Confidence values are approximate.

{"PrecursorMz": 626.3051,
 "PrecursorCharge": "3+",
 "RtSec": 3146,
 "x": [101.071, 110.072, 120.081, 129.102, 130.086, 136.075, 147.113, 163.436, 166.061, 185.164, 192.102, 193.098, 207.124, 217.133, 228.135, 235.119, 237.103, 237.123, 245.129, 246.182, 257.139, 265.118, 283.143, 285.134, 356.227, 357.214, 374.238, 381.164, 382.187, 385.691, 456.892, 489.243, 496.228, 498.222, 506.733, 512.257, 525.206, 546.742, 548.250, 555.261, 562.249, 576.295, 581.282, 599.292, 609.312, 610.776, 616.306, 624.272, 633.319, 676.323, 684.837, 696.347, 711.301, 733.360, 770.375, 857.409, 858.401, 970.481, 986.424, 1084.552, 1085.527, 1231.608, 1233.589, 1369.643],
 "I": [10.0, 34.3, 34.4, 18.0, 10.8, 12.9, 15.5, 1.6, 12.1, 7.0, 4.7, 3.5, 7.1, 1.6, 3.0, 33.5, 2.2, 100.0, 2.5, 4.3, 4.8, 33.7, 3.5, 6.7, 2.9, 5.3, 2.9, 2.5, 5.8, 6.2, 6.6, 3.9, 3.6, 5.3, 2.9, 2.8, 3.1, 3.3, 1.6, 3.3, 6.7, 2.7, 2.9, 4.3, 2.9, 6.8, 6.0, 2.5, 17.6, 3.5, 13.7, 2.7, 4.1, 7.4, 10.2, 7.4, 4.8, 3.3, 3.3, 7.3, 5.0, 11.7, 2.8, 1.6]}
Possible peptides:
1) TYFPHFNLSHGSDQVK: 99%
PTMs: none | Formula: C86H121N23O25 | Monoisotopic mass: 1875.8904 Da | Mass error: +1.6 ppm | Matched intensity: 81% | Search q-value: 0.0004 | Order taken from the database: T1-Y2, S12-D13
Fragment ions:
m/z 101.071: immonium Q
m/z 110.072: immonium H
m/z 120.081: immonium F
m/z 129.102: y1-H2O
m/z 130.086: y1-NH3
m/z 136.075: immonium Y
m/z 147.113: y1
m/z 207.124: internal PH-CO
m/z 217.133: internal FP-CO
m/z 228.135: internal NL
m/z 235.119: internal PH
m/z 237.123: a2
m/z 245.129: internal FP
m/z 246.182: y2
m/z 257.139: internal HF-CO
m/z 265.118: b2
m/z 285.134: internal HF
m/z 356.227: y3-H2O
m/z 357.214: y3-NH3
m/z 374.238: y3
m/z 382.187: internal FPH
m/z 385.691: y7++
m/z 489.243: y13+++
m/z 496.228: internal PHFN
m/z 512.257: internal HFNL
m/z 576.295: y5
m/z 609.312: internal PHFNL
m/z 616.306: y11++
m/z 633.319: y6
m/z 676.323: y12-NH3++
m/z 684.837: y12++
m/z 696.347: internal PHFNLS
m/z 733.360: y13++
m/z 770.375: y7
m/z 857.409: y8
m/z 970.481: y9
m/z 1084.552: y10
m/z 1231.608: y11

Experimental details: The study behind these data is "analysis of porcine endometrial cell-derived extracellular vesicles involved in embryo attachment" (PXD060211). The sample originates from Sus scrofa domesticus. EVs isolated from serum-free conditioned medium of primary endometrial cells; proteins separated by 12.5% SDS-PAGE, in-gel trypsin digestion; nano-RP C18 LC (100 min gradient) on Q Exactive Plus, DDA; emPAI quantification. The protease used was trypsin.